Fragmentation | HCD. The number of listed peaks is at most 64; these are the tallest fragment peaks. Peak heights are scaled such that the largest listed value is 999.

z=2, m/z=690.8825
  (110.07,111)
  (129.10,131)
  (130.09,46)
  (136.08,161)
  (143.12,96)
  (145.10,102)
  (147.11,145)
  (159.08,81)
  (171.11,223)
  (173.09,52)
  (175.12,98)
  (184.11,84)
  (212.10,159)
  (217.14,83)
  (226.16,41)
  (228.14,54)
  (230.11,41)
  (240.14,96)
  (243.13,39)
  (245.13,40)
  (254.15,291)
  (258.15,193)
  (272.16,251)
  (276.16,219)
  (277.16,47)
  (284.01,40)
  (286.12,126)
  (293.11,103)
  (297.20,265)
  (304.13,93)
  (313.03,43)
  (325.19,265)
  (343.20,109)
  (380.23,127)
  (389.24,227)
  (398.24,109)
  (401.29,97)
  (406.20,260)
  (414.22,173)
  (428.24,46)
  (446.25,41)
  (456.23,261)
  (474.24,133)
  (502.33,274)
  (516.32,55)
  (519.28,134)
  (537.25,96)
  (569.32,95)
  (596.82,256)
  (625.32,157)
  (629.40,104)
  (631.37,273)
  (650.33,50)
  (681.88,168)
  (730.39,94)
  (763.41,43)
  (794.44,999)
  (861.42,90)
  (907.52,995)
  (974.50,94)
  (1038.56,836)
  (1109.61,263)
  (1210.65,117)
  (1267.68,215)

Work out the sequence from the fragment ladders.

Since the precursor at m/z 690.8825 has charge 2+, its neutral mass is 1379.750 Da.

y fragments, read from the C-terminus, starting with one water and one proton (19.018):
y1 147.11: +128.09 = K
y2 276.16: +129.05 = E
y3 389.24: +113.08 = L/I
y4 502.33: +113.09 = L/I
y5 631.37: +129.04 = E
y6 794.44: +163.07 = Y
y7 907.52: +113.08 = L/I
y8 1038.56: +131.04 = M
y9 1109.61: +71.05 = A
y10 1210.65: +101.04 = T
y11 1267.68: +57.03 = G
Interval from the last y ion to the full peptide (MH+): 113.08 = L/I

b series, N-terminal end first, starting from the mass of a proton (1.007):
b2 171.11: +170.10 = a gap that could be A + V, or G + L/I
b3 272.16: +101.05 = T
b4 343.20: +71.04 = A
b5 474.24: +131.04 = M

The peptide that matches is LGTAMLYELIEK, with a calculated mass of 1379.737 Da. These steps cannot tell L from I.

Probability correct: 99%
Fragment assignments: [(794.44, "y6"), (907.52, "y7"), (1038.56, "y8"), (254.15, "b3-H2O"), (502.33, "y4"), (631.37, "y5"), (325.19, "b4-H2O"), (1109.61, "y9"), (456.23, "b5-H2O"), (406.20, "int LYE"), (596.82, "y10-H2O++"), (272.16, "b3"), (389.24, "y3"), (171.11, "b2"), (276.16, "y2"), (1267.68, "y11"), (258.15, "y2-H2O"), (681.88, "parent-H2O++"), (136.08, "imm(Y)"), (212.10, "int GTA-H2O"), (147.11, "y1"), (519.28, "int LYEL"), (474.24, "b5"), (129.10, "y1-H2O"), (286.12, "int TAM-H2O"), (1210.65, "y10"), (343.20, "b4"), (293.11, "int YE"), (145.10, "int TA-CO"), (143.12, "a2"), (537.25, "int MLYE"), (569.32, "b6-H2O"), (974.50, "b9-H2O"), (304.13, "int TAM"), (861.42, "b8-H2O"), (217.14, "int ML-CO"), (159.08, "int GT"), (173.09, "int TA"), (277.16, "int LY"), (130.09, "y1-NH3"), (446.25, "a5"), (230.11, "int GTA"), (245.13, "int ML"), (243.13, "int EL")]